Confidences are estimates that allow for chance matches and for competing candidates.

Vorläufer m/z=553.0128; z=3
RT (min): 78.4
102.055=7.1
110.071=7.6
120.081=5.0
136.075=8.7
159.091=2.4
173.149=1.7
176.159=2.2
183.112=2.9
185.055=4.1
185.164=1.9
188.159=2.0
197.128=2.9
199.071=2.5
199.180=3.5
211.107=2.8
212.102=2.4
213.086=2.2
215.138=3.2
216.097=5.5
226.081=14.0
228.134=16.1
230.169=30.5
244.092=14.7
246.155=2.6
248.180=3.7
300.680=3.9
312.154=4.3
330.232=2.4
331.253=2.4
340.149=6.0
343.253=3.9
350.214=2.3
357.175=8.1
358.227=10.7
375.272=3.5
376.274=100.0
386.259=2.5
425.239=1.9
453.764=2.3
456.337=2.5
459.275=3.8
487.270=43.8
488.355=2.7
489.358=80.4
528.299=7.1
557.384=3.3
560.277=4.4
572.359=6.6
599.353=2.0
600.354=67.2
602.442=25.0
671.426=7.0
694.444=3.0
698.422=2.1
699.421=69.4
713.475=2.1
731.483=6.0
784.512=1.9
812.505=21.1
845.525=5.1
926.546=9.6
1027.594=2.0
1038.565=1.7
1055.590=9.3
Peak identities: imm(E) = 102.055 | NE-CO internal = 216.097 | NE-H2O internal = 226.081 | LN internal = 228.134 | whole tag = 230.169 | NE internal = 244.092 | a1+ = 330.232 | LNE internal = 357.175 | b1+ = 358.227 | y1+ = 376.274 | a2+ = 459.275 | b2+ = 487.270 | y2+ = 489.358 | a3+ = 572.359 | b3+ = 600.354 | y3+ = 602.442 | a4+ = 671.426 | b4+ = 699.421 | y4-H2O+ = 713.475 | y4+ = 731.483 | a5+ = 784.512 | b5+ = 812.505 | y5+ = 845.525 | b6+ = 926.546 | a7+ = 1027.594 | b7-NH3+ = 1038.565 | b7+ = 1055.590
Peptide: [TMT6plex]-QELVLNELIK[TMT6plex]
Conf.: secure
Elemental formula: C70[13C]8H135N15[15N]2O21
Cleavages seen: 9 of 9
Protein: HAUS augmin-like complex subunit 3 (Haus3, Q8QZX2)
Position in protein: 370-379
Protein's organism: Mus musculus
Stretches of unproven order: none

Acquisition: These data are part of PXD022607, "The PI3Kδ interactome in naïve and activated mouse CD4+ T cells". The analysed material came from Mus musculus. Sample details: material: CD4+ T cell blasts; extract: streptavidin affinity purification; mixed: p110δ-AviTag vs control pull-down, unstimulated vs TCR-stimulated. For digestion, trypsin was used. Tandem mass spectra were obtained on Q Exactive Plus by means of HCD fragmentation.